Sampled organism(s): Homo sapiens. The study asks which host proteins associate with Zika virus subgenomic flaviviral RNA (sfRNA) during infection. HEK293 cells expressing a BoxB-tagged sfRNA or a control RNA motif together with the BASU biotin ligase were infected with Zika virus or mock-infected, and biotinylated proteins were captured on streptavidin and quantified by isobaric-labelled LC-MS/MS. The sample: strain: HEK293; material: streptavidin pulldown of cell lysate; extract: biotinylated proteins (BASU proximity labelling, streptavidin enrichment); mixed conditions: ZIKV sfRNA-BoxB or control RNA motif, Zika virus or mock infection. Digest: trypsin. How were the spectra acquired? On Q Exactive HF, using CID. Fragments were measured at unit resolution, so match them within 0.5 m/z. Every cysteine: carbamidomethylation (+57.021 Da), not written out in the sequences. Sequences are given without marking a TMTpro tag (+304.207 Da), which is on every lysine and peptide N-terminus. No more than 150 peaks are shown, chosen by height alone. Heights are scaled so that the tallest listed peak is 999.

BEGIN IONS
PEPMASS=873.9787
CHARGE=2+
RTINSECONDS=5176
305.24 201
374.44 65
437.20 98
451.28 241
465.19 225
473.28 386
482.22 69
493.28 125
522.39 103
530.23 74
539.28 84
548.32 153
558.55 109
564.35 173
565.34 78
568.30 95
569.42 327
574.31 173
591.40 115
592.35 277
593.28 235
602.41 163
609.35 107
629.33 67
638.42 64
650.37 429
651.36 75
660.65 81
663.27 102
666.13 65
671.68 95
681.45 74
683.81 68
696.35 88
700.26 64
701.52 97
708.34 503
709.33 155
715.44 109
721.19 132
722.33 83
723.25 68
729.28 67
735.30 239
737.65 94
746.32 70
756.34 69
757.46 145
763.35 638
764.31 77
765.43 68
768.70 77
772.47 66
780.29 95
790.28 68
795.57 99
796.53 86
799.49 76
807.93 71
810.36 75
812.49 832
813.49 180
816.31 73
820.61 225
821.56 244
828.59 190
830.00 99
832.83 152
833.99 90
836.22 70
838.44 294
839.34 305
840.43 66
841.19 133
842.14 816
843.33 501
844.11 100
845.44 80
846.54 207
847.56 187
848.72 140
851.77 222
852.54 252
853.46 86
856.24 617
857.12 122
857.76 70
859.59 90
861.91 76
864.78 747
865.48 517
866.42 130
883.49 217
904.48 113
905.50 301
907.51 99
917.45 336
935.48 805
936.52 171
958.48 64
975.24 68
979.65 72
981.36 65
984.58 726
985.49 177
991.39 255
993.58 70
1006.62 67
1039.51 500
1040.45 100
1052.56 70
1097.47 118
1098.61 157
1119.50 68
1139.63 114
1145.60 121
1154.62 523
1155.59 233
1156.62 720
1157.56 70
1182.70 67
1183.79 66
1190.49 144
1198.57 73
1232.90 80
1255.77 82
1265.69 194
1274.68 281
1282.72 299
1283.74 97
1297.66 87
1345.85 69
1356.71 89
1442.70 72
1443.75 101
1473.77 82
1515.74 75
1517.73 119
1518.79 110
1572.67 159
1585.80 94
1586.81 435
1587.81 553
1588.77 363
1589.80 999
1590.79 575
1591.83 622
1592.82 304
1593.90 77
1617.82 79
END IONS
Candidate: CQGITAPIEAQVR - almost certain, 99%
Modified residues: only the fixed ones
Chemical formula: C68[13C]7H128N20[15N]2O23S
Matched intensity: 30%
Backbone bonds with an ion: 11 of 12
Organism: Homo sapiens
Residues the ladder does not order: V12-R13
Peak identities: 812.49 = y(7), 935.48 = b(6), 864.78 = prec-H2O 2+, 984.58 = y(9), 763.35 = b(4), 1154.62 = y(11), 650.37 = b(3), 473.28 = y(4), 917.45 = b(6)-H2O, 1282.72 = y(12), 1274.68 = b(9), 593.28 = b(2), 1155.59 = y(11) isotope, 465.19 = b(1), 883.49 = y(8), 846.54 = b(5)-H2O, 1265.69 = y(12)-NH3, 813.49 = y(7) isotope, 985.49 = y(9) isotope, 936.52 = b(6) isotope, 602.41 = y(5), 1145.60 = b(8), 715.44 = y(6), 437.20 = a(1), 1283.74 = y(12) isotope, 1473.77 = b(11), 764.31 = b(4) isotope, 651.36 = b(3) isotope, 746.32 = b(4)-NH3, 1345.85 = b(10)